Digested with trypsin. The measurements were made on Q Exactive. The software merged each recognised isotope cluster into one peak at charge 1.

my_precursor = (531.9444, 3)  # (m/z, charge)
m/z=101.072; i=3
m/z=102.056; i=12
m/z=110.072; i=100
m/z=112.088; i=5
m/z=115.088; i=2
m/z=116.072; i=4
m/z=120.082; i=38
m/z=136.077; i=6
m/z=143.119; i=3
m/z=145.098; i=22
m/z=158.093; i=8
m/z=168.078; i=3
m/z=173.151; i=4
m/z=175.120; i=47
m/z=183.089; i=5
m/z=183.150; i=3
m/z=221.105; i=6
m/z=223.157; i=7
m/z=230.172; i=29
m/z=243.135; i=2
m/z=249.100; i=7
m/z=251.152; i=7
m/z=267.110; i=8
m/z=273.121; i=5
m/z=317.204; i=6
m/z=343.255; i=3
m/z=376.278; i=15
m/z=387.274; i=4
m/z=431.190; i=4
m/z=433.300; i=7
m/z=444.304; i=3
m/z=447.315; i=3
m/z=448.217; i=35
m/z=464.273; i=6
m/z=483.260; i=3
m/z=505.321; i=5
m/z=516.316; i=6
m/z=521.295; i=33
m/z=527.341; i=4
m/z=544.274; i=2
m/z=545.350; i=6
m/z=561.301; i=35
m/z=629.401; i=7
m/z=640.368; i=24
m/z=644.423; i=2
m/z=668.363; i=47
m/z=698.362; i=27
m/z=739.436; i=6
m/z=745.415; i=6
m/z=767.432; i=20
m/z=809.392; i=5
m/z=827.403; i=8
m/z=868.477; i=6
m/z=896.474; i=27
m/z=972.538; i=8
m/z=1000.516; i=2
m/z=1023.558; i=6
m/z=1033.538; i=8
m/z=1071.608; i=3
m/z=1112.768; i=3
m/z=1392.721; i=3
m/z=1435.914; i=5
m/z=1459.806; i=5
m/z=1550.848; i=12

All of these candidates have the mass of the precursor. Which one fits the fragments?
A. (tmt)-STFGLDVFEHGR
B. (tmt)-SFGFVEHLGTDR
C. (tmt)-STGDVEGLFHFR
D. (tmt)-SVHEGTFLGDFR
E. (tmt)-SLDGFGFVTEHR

The answer is B. Counting the matched b and y ions gives 2 for A, 12 for B, 2 for C, 2 for D and 2 for E.

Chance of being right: 99%
Annotation:
immonium H: 110.072
b4: 668.363
y1: 175.120
immonium F: 120.082
y4: 448.217
y5: 561.301
b3: 521.295
tag ion: 230.172
b6: 896.474
y6: 698.362
a4: 640.368
b5: 767.432
immonium E: 102.056
y7: 827.403
int(EH): 267.110
b7: 1033.538
y1-NH3: 158.093
int(HL-CO): 223.157
int(EH-H2O): 249.100
int(HL): 251.152
b1: 317.204
a6: 868.477
b2: 464.273
a5: 739.436
immonium R-NH3: 112.088
y7-H2O: 809.392
y2-NH3: 273.121
y4-NH3: 431.190
y5-NH3: 544.274